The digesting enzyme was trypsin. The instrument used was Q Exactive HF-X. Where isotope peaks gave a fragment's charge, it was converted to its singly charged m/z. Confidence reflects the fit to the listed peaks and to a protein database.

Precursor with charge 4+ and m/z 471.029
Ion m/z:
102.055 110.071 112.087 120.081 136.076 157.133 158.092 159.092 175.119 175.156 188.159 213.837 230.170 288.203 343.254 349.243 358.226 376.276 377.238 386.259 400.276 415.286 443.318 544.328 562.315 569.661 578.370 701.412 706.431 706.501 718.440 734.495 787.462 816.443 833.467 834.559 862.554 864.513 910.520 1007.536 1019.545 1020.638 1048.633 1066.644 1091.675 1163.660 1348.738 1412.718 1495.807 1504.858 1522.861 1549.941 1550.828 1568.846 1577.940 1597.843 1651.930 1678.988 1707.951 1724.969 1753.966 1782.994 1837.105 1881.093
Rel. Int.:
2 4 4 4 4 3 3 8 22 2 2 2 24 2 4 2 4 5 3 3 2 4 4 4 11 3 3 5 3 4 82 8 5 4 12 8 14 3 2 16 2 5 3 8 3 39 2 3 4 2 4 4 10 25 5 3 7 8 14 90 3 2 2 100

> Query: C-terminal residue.
Arginine [R].

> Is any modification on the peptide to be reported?
Yes, the peptide is modified: a TMT 6/10/11-plex tag on the N-terminus, a TMT 6/10/11-plex tag on K2, deamidation on N5 and a TMT 6/10/11-plex tag on K7.

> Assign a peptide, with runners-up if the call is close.
1) (+229.16)-FK(+229.16)QWN(+0.98)GK(+229.16)ER (confident)

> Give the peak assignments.
y1: 175.119
y4: 718.440
y5: 833.467
y6: 1019.545
y8: 1504.858
b1: 377.238
b2: 734.495
b3: 862.554
b4: 1048.633
b5: 1163.660
b7: 1577.940
b8^3: 569.661
y1-NH3: 158.092
y4-NH3: 701.412
y5-NH3: 816.443
a1: 349.243
a2: 706.501
a3: 834.559
a4: 1020.638
a7: 1549.941
p: 1881.093
GK(+229.16)E internal: 544.328
imm. E: 102.055
imm. R-NH3: 112.087
imm. F: 120.081
imm. W: 159.092
tag ion: 230.170

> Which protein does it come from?
Apoptosis-inducing factor 1, mitochondrial (AIFM1, O95831), residues 193 to 201.

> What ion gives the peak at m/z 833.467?
The ion y5 gives the peak at m/z 833.467; it corresponds to the last 5 residues (NGKER), charge 1+.